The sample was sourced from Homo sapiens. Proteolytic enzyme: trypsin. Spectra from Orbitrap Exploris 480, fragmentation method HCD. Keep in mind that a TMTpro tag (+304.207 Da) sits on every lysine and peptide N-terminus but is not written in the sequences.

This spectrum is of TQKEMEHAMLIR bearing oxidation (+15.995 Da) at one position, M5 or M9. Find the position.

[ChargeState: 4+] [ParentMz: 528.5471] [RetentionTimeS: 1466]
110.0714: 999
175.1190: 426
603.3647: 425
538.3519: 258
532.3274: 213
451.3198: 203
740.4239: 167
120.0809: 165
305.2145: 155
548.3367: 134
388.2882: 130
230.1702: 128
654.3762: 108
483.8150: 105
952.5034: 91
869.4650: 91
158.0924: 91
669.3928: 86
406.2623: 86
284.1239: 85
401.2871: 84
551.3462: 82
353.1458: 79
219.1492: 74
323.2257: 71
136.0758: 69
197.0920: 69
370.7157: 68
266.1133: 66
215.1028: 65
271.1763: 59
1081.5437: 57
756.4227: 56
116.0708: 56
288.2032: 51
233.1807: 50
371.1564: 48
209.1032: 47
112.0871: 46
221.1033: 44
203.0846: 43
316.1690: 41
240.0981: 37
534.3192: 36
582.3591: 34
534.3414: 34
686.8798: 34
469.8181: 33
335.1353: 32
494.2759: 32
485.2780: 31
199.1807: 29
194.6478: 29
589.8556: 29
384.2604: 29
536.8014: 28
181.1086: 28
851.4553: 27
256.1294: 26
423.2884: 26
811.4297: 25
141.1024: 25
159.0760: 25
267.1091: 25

Judged by y4 at 532.3274, y5 at 603.3647 and y6 at 740.4239, the fit is to M5 and not to M9. M5 is the modified position, so the peptide reads TQKEM(+15.99)EHAMLIR.

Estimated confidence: 0.99
Fragment ions: {"H immonium": 110.0714, "y1": 175.1190, "y5": 603.3647, "y4": 532.3274, "y6": 740.4239, "intact tag": 305.2145, "b4^2": 548.3367, "b3^2": 483.8150, "y8-CH4SO": 952.5034, "y7": 869.4650, "y1-NH3": 158.0924, "b1": 406.2623, "y3": 401.2871, "y6^2": 370.7157, "y2-NH3": 271.1763, "y9-CH4SO": 1081.5437, "y2": 288.2032, "internal HA": 209.1032, "R-NH3 immonium": 112.0871, "internal AM": 203.0846, "internal AML": 316.1690, "b2": 534.3192, "y3-NH3": 384.2604, "internal HA-CO": 181.1086, "y7-H2O": 851.4553, "internal EH": 267.1091}